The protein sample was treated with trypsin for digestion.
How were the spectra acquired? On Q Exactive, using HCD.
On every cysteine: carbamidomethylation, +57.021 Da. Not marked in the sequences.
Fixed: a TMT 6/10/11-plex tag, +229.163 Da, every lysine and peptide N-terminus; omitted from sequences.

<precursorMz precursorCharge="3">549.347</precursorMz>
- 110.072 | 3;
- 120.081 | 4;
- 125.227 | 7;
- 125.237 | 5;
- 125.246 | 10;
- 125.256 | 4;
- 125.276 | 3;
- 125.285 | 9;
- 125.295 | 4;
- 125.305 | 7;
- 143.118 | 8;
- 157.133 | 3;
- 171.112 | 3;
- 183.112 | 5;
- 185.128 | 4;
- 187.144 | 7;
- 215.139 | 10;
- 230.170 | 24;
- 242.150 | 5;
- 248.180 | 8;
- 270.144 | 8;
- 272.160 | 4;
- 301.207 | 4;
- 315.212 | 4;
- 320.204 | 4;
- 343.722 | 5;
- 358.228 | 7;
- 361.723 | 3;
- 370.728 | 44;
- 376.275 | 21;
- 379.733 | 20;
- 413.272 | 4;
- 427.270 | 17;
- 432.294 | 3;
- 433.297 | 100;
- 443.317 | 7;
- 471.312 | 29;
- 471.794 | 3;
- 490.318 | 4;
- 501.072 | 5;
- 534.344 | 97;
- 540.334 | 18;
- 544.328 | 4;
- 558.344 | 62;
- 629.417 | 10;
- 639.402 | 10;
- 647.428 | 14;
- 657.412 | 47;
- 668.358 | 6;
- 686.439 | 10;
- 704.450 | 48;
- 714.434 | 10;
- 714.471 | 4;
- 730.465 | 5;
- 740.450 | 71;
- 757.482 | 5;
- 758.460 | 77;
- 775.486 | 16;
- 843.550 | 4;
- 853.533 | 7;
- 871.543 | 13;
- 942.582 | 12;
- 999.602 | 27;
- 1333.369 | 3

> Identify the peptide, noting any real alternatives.
AGISVTLAGLTGK
Certainty: 0.99

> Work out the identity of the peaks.
* 376.28 = y1
* 433.30 = y2
* 534.34 = y3
* 647.43 = y4
* 704.45 = y5
* 775.49 = y6
* 301.21 = b1
* 358.23 = b2
* 471.31 = b3
* 558.34 = b4
* 657.41 = b5
* 758.46 = b6
* 871.54 = b7
* 942.58 = b8
* 999.60 = b9
* 629.42 = y4-H2O
* 315.21 = y4-H2O^2
* 686.44 = y5-H2O
* 343.72 = y5-H2O^2
* 757.48 = y6-H2O
* 379.73 = y6-NH3^2
* 540.33 = b4-H2O
* 639.40 = b5-H2O
* 740.45 = b6-H2O
* 853.53 = b7-H2O
* 443.32 = a3
* 730.47 = a6
* 843.55 = a7
* 143.12 = int. GI-CO
* 157.13 = int. LA-CO
* 171.11 = int. GI
* 185.13 = int. LA
* 187.14 = int. TL-CO
* 215.14 = int. TL
* 242.15 = int. LAG
* 272.16 = int. GLT
* 230.17 = tag ion

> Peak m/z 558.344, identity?
Peak at m/z 558.344, assigned b4: the first 4 residues (AGIS), charge 1+.

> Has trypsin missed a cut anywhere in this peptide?
Zero missed sites.

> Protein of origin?
protein deglycase (park7, A0ABZ3NPX0), residues 29 to 41.